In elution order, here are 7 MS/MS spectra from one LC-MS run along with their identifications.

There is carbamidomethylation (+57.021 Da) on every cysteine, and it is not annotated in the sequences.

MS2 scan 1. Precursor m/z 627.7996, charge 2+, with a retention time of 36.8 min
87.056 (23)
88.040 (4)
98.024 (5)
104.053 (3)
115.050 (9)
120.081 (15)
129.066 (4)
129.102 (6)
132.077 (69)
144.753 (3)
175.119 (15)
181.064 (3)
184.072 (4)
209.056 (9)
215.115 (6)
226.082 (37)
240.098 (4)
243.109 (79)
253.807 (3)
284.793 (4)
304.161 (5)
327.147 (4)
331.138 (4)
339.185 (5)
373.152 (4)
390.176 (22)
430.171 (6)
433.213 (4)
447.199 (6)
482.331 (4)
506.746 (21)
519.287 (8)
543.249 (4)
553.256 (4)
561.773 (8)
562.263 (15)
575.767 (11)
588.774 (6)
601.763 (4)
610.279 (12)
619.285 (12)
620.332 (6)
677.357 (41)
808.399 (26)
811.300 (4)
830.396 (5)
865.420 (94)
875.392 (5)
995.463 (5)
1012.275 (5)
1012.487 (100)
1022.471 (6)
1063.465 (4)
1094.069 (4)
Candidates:
1) NQFGMGTSKER 0.99
Theoretical neutral mass: 1253.5823 Da
Annotation: 87.056 a1; 104.053 M immonium; 120.081 F immonium; 175.119 y1; 215.115 a2; 226.082 b2-NH3; 243.109 b2; 304.161 y2; 339.185 y6^2+; 373.152 b3-NH3; 390.176 b3; 430.171 b4-NH3; 433.213 y8^2+; 447.199 b4; 506.746 y9^2+; 519.287 y4; 561.773 y10-H2O^2+; 562.263 y10-NH3^2+; 619.285 parent-NH3^2+; 620.332 y5; 677.357 y6; 808.399 y7; 865.420 y8; 995.463 y9-NH3; 1012.487 y9

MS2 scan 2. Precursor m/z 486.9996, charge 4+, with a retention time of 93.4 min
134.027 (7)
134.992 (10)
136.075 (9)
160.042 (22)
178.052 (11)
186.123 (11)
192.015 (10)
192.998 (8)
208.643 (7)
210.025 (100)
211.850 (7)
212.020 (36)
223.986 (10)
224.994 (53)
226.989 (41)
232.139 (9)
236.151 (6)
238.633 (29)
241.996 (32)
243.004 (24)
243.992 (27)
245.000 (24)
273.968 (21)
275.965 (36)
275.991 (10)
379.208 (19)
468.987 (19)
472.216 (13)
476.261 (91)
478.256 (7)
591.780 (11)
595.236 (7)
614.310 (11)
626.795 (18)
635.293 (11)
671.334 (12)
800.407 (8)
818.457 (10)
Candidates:
1) GKEALDVGSMHGSVVPFGR selected as M+2 0.90
Theoretical neutral mass: 1941.9731 Da
Annotation: 186.123 b2; 232.139 y2; 238.633 y4^2+; 379.208 y3; 476.261 y4; 478.256 y9^2+; 591.780 b12^2+; 614.310 b6; 635.293 b13^2+; 818.457 y8

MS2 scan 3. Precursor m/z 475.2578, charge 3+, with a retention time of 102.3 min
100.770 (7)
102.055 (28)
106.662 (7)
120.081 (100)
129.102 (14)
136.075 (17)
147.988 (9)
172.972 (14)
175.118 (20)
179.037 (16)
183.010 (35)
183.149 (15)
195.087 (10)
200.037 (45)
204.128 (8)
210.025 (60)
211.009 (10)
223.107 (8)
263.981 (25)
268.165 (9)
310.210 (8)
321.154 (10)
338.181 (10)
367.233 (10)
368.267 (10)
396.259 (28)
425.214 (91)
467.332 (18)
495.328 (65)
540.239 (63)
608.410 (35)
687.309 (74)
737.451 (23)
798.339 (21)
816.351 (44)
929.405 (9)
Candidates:
1) KGPIVLEFDSYR 0.99
Theoretical neutral mass: 1422.7507 Da
Annotation: 102.055 E immonium; 120.081 F immonium; 136.075 Y immonium; 175.118 y1; 268.165 internal-GPI; 310.210 internal-PIV; 321.154 y2-NH3; 338.181 y2; 367.233 internal-GPIV; 368.267 a4; 396.259 b4; 425.214 y3; 467.332 a5; 495.328 b5; 540.239 y4; 608.410 b6; 687.309 y5; 737.451 b7; 798.339 y6-H2O; 816.351 y6

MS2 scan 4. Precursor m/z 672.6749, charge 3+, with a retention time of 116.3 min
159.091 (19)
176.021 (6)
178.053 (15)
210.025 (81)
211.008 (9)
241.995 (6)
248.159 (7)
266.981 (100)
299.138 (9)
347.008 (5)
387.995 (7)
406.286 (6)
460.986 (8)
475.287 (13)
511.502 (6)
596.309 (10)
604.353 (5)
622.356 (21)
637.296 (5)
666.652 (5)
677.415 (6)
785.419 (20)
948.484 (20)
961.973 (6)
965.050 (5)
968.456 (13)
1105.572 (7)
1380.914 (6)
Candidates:
1) KPQNQWEGVYYFGGITK selected as M+1 0.90
Theoretical neutral mass: 2013.9949 Da
Annotation: 159.091 W immonium; 248.159 y2; 475.287 y5; 596.309 b5; 622.356 y6; 785.419 y7; 948.484 y8; 968.456 b8

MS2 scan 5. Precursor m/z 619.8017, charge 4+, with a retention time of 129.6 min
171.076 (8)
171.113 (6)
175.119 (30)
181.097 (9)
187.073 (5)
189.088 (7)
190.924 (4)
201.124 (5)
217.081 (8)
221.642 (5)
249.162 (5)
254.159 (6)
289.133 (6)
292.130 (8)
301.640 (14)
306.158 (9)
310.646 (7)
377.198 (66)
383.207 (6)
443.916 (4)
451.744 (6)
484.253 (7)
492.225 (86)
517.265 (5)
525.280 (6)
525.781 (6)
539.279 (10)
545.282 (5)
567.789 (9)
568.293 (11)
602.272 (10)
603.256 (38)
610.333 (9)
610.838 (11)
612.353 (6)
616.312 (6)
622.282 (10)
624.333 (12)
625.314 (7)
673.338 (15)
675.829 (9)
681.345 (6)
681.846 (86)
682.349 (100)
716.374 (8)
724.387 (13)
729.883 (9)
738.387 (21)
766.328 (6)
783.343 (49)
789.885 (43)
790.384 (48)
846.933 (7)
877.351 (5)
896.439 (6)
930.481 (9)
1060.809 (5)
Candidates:
1) TDPRETKGNFFGLDLYQDAMR selected as M+2 0.90
Theoretical neutral mass: 2473.1696 Da
Annotation: 171.113 internal-GL; 175.119 y1; 187.073 internal-DA; 189.088 a2; 217.081 b2; 254.159 internal-PR; 289.133 y2-NH3; 292.130 internal-YQ; 301.640 y5-H2O^2+; 306.158 y2; 310.646 y5^2+; 377.198 y3; 383.207 internal-PRE; 484.253 internal-PRET; 492.225 y4; 602.272 y5-H2O; 603.256 y5-NH3; 612.353 internal-PRETK; 675.829 b12^2+; 766.328 y6-NH3; 783.343 y6; 789.885 b14^2+; 790.384 b14^2+ isotope; 896.439 y7

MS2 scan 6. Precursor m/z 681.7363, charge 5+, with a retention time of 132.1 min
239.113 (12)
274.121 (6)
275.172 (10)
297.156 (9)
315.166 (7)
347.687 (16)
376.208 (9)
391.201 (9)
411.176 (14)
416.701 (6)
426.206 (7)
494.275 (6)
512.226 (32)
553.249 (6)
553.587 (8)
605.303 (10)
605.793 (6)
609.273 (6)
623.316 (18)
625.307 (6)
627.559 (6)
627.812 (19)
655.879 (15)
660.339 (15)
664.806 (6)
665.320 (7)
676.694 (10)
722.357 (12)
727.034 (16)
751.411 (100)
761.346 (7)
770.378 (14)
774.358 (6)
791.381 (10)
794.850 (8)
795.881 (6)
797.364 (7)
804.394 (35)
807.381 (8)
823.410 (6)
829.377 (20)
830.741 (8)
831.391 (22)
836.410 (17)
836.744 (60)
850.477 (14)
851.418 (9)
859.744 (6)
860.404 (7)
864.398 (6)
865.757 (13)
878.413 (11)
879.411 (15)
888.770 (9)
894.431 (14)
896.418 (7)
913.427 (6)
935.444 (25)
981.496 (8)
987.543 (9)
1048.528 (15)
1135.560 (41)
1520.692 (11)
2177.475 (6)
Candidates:
1) SWHTPLSSPTMWEREVQYAEHVPEHLGAK selected as M+2 0.90
Theoretical neutral mass: 3401.6251 Da
Annotation: 274.121 b2; 275.172 y3; 376.208 y7^2+; 411.176 b3; 494.275 y9^2+; 512.226 b4; 605.303 internal-PEHLGA; 609.273 b5; 722.357 b6; 751.411 y7; 770.378 y19^3+; 791.381 b7-H2O; 836.410 y21^3+; 836.744 y21^3+ isotope; 850.477 y8; 851.418 parent^4+; 878.413 b8-H2O; 879.411 b8-H2O isotope; 894.431 y23^3+; 896.418 b8; 913.427 b15^2+; 987.543 y9

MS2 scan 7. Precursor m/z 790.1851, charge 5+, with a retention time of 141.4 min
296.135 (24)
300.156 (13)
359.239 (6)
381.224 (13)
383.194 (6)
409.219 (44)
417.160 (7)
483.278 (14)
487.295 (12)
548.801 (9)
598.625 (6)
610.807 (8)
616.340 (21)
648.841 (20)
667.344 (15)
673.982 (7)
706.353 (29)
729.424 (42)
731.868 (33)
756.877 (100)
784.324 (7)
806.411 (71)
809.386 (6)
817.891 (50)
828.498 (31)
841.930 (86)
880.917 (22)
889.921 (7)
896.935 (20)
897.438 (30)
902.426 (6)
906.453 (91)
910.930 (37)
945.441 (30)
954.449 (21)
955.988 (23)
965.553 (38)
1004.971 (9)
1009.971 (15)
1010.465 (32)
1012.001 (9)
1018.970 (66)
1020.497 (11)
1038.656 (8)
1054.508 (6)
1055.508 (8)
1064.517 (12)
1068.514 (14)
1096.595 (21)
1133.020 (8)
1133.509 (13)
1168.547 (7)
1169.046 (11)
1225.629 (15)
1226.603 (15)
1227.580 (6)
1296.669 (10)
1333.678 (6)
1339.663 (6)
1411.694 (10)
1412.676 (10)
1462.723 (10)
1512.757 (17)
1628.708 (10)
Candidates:
1) THGLPTVDRNELEN(+0.98)GWSEVEAVTDAEMHVIEQALR 0.95
Theoretical neutral mass: 3945.8803 Da
Annotation: 296.135 b3; 300.156 y5-NH3^2+; 359.239 y3; 381.224 a4; 409.219 b4; 417.160 internal-TDAE; 483.278 y8^2+; 487.295 y4; 548.801 y9^2+; 610.807 b11^2+; 616.340 y5; 648.841 y11^2+; 667.344 b12^2+; 706.353 y12^2+; 729.424 y6; 731.868 b13^2+; 756.877 y13^2+; 806.411 y14^2+; 809.386 b15-NH3^2+; 817.891 b15^2+; 828.498 y7; 841.930 y15^2+; 897.438 y16-H2O^2+; 902.426 b16-NH3^2+; 906.453 y16^2+; 910.930 b16^2+; 945.441 b17-H2O^2+; 954.449 b17^2+; 955.988 y17^2+; 965.553 y8; 1009.971 b18-H2O^2+; 1010.465 b18-NH3^2+; 1012.001 y18-NH3^2+; 1018.970 b18^2+; 1020.497 y18^2+; 1055.508 y19-NH3^2+; 1068.514 b19^2+; 1096.595 y9; 1133.020 b20^2+; 1168.547 b21^2+; 1169.046 b21^2+ isotope; 1225.629 y10; 1296.669 y11; 1333.678 b12; 1411.694 y12; 1462.723 b13; 1512.757 y13

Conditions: The study covers Leishmania tarentolae and Trypanosoma cruzi cruzi. The digestion used trypsin. The measurements were made on Q Exactive.